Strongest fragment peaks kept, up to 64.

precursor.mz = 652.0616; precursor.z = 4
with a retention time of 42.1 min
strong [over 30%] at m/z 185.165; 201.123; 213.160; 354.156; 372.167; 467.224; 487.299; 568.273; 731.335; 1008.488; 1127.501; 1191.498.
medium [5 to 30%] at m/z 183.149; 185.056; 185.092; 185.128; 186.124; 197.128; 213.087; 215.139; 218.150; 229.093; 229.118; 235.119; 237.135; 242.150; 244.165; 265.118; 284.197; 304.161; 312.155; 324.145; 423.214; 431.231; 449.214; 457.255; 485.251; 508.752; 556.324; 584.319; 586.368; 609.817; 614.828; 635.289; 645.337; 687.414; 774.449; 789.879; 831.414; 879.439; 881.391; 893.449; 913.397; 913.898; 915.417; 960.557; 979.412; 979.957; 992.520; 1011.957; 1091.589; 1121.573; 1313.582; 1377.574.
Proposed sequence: VLSFHPVPN[Deamidated]VHWPDTM[Oxidation]YTYER [firm]
Calculated mass: 2604.2107 Da
Error: +2.5 ppm
Order taken from the database: V1-L2, S3-H5, P6-V7, P8-N9, P13-D14, T15-M16, E20-R21
Fragment assignments: 185.165 is a(2) | 213.160 is b(2) | 304.161 is y(2) | 312.155 is VPN[Deamidated] internal | 354.156 is SFH-H2O internal | 372.167 is SFH internal | 423.214 is VHW internal | 449.214 is y(3)-H2O | 467.224 is y(3) | 485.251 is LSFH internal | 556.324 is a(5) | 568.273 is y(4) | 584.319 is b(5) | 614.828 is b(11)²⁺ | 635.289 is PN[Deamidated]VHW internal | 645.337 is PVPN[Deamidated]VH internal | 731.335 is y(5) | 881.391 is y(14)-CH4SO²⁺ | 913.397 is y(14)²⁺ | 913.898 is y(14)²⁺ M+1 | 915.417 is y(7)-CH4SO | 979.412 is y(7) | 992.520 is b(9) | 1091.589 is b(10) | 1127.501 is y(9)-CH4SO | 1191.498 is y(9) | 1313.582 is y(10)-CH4SO | 1377.574 is y(10)

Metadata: The sample: organism: SEM1b microbial consortium (Ruminiclostridium thermocellum, Coprothermobacter proteolyticus, Methanothermobacter thermautotrophicus and others); material: cells from culture; medium: spruce cellulose medium; time: 23 h. Digestion protease: trypsin. Peptides were fragmented with HCD and the spectra were recorded on Q Exactive.